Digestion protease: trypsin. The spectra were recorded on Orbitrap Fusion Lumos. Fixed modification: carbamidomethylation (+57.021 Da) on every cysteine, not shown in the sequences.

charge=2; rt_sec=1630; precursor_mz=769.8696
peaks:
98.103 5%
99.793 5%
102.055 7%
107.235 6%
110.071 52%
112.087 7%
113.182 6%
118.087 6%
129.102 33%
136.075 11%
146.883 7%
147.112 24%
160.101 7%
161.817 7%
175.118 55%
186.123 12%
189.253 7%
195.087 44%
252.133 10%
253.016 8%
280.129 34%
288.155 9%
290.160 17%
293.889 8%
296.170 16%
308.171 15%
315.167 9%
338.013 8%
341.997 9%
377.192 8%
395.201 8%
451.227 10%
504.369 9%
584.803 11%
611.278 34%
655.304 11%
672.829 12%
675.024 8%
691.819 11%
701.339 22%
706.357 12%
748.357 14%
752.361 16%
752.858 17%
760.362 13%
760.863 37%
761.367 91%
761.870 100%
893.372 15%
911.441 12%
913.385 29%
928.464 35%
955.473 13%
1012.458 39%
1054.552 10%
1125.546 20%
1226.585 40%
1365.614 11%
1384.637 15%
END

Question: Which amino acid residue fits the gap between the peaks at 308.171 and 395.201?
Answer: gap=87.030; residue=serine (S); residue mass=87.032

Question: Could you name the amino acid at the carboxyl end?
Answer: R, arginine.

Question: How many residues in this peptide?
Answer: Residues: 13.

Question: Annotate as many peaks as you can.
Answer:
175.118 → y1
451.227 → y3
928.464 → y7
672.829 → y11^2+
701.339 → y12^2+
195.087 → b2
308.171 → b3
395.201 → b4
611.278 → b6
911.441 → y7-NH3
1384.637 → y12-NH3
290.160 → b3-H2O
377.192 → b4-H2O
760.863 → p-H2O^2+
102.055 → imm(E)
110.071 → imm(H)
112.087 → imm(R-NH3)

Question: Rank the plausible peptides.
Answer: HGLSTDSSFRFER
Probability correct: 0.99